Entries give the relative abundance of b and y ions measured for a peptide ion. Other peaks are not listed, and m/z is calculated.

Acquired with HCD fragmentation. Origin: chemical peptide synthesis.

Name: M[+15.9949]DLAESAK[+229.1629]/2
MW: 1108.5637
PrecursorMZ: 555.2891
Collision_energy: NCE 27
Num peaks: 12
263.0696 639 b2
376.1537 999 b3
376.2757 390 y1
447.1908 360 b4
447.3128 400 y2
534.3448 909 y3
576.2334 180 b5
663.2654 50 b6
663.3875 979 y4
734.4246 899 y5
847.5087 160 y6
962.5356 50 y7

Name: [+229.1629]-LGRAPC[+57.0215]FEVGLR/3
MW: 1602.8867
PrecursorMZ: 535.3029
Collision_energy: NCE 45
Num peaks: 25
175.1190 999 y1
278.6920 330 b3^2
288.2030 60 y2
314.2106 40 b4^2
343.2543 270 b1
345.2245 210 y3
362.7370 50 b5^2
400.2757 210 b2
442.7523 210 b6^2
444.2929 490 y4
489.2473 60 y8^2
516.2866 130 b7^2
556.3768 30 b3
573.3355 250 y5
580.8078 579 b8^2
630.3420 80 b9^2
631.3271 40 y11^2
658.8528 110 b10^2
720.4039 340 y6
880.4346 310 y7
884.4974 20 b6
977.4873 500 y8
1048.5244 180 y9
1160.6084 90 b8
1316.6982 10 b10

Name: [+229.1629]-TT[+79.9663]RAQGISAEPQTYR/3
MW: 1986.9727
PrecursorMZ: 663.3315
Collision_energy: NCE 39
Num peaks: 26
175.1190 529 y1
331.2179 70 b1
332.6743 140 y5^2
334.6701 60 b3^2
338.1823 90 y2
370.1887 10 b4^2
434.2180 50 b5^2
439.2299 90 y3
462.7287 70 b6^2
512.2319 10 b2
519.2708 50 b7^2
562.7867 20 b8^2
567.2885 60 y4
598.3053 50 b9^2
664.3413 999 y5
711.3530 10 b11^2
738.8813 110 y13^2
775.3823 30 b12^2
793.3839 90 y6
864.4210 110 y7
907.4378 30 b14^2
951.4531 300 y8
1064.5371 30 y9
1121.5586 70 y10
1249.6172 20 y11
1320.6543 30 y12

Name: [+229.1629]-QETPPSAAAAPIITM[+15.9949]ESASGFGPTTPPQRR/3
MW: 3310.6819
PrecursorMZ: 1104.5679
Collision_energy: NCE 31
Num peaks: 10
175.1190 125 y1
358.2288 250 b1
487.2714 500 b2
588.3190 999 b3
729.8760 250 y14^2
1082.5680 375 b9
1153.6051 375 b10
1314.1659 125 y26^2
1362.6924 999 y27^2
1413.2162 250 y28^2

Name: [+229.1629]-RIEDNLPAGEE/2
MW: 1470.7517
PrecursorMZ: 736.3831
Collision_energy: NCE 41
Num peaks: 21
148.0604 333 y1
277.1030 38 y2
334.1245 64 y3
386.2713 192 b1
405.1616 51 y4
429.2375 999 b5^2
485.7796 346 b6^2
499.3554 38 b2
502.2144 243 y5
534.3060 295 b7^2
569.8245 128 b8^2
598.3353 77 b9^2
615.2985 13 y6
628.3979 179 b3
662.8566 13 b10^2
743.4249 986 b4
857.4678 961 b5
970.5519 269 b6
1067.6046 26 b7
1138.6418 38 b8
1195.6632 38 b9

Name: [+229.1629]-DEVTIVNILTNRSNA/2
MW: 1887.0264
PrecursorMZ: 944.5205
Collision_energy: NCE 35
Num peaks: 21
345.1971 559 b1
474.2397 999 b2
561.2739 100 y5
573.3082 669 b3
662.3217 130 y6
674.3558 549 b4
775.4057 150 y7
787.4399 679 b5
799.4592 200 b12^2
886.5083 539 b6
888.4897 150 y8
899.9966 130 b14^2
1000.5513 519 b7
1002.5327 290 y9
1101.6011 420 y10
1113.6353 190 b8
1214.6852 280 y11
1226.7194 150 b9
1315.7328 370 y12
1414.8013 190 y13
1543.8439 180 y14

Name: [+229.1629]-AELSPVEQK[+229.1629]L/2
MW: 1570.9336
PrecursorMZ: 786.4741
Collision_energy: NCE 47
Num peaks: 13
301.2073 539 b1
430.2499 999 b2
489.3598 110 y2
543.3340 260 b3
617.4184 60 y3
630.3660 240 b4
727.4188 30 b5
746.4610 50 y4
826.4872 30 b6
845.5294 10 y5
942.5822 50 y6
955.5298 30 b7
1029.6141 20 y7

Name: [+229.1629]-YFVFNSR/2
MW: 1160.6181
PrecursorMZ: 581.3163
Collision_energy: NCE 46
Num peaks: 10
175.1190 500 y1
262.1510 140 y2
376.1939 80 y3
393.2336 779 b1
523.2623 100 y4
540.3019 999 b2
622.3307 70 y5
639.3704 390 b3
769.3992 100 y6
786.4388 80 b4

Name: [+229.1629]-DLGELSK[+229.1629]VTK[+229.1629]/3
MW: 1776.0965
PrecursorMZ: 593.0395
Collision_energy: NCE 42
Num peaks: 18
345.1971 999 b1
376.2757 450 y1
458.2812 220 b2
467.3285 110 y4^2
477.3234 589 y2
510.8445 120 y5^2
515.3027 150 b3
567.3865 160 y6^2
576.3918 370 y3
601.3633 240 b7^2
644.3453 529 b4
650.8975 110 b8^2
660.4186 190 y8^2
701.4213 50 b9^2
716.9606 190 y9^2
757.4293 200 b5
844.4614 140 b6
1020.6818 40 y5

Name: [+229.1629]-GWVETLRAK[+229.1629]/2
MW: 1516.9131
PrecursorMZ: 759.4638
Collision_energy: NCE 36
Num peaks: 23
287.1917 889 b1
358.7527 50 y4^2
376.2757 579 y1
409.2765 290 y5^2
447.3128 639 y2
473.2710 999 b2
473.7978 60 y6^2
523.3320 60 y7^2
536.3110 390 b7^2
571.8296 100 b8^2
572.3394 579 b3
603.4139 180 y3
616.3716 90 y8^2
701.3820 749 b4
716.4980 190 y4
802.4297 350 b5
817.5457 699 y5
915.5137 260 b6
946.5883 629 y6
1045.6567 699 y7
1071.6149 240 b7
1142.6520 110 b8
1231.7361 450 y8

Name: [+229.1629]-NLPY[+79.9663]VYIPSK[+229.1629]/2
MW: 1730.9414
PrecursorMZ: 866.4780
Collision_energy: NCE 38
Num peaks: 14
344.2131 739 b1
376.2757 210 y1
457.2972 579 b2
463.3078 70 y2
554.3500 20 b3
560.3605 999 y3
673.4446 110 y4
797.3796 50 b4
836.5079 70 y5
896.4481 50 b5
935.5764 30 y6
1059.5114 80 b6
1172.5955 70 b7
1275.6588 60 y8

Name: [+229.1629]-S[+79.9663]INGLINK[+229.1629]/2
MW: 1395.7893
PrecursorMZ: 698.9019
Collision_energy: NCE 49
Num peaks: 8
376.2757 999 y1
397.1686 370 b1
490.3187 989 y2
603.4027 470 y3
716.4868 80 y4
773.5082 130 y5
887.5512 100 y6
1000.6353 40 y7

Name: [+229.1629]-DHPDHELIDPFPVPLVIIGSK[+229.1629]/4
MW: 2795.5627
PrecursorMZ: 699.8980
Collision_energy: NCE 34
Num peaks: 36
317.2103 10 y4^2
345.1971 40 b1
376.2757 160 y1
416.2010 20 b5^2
434.5490 30 b9^3
463.3078 290 y2
466.8999 50 b10^3
480.7223 120 b6^2
482.2561 40 b2
515.9227 30 b11^3
520.3292 999 y3
528.3549 40 y8^2
537.2643 150 b7^2
548.2736 110 b12^3
581.2964 60 b13^3
593.8063 110 b8^2
613.6473 70 b14^3
633.4133 420 y4
651.3198 519 b9^2
694.3358 30 b4
699.8462 160 b10^2
746.4974 190 y5
773.3804 609 b11^2
821.9068 110 b12^2
831.3947 10 b5
845.5658 50 y6
871.4410 529 b13^2
919.9673 10 b14^2
960.4373 20 b6
976.5094 90 b15^2
1026.0436 50 b16^2
1055.7026 70 y8
1073.5214 10 b7
1186.6053 50 b8
1301.6323 110 b9
1545.7535 20 b11

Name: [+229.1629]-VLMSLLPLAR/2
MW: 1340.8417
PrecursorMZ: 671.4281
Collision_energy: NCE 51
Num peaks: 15
175.1190 989 y1
246.1561 130 y2
329.2386 999 b1
359.2401 30 y3
442.3227 789 b2
456.2929 280 y4
569.3770 60 y5
573.3632 669 b3
660.3952 799 b4
682.4610 30 y6
769.4930 30 y7
773.4792 170 b5
886.5634 30 b6
900.5335 30 y8
1013.6176 20 y9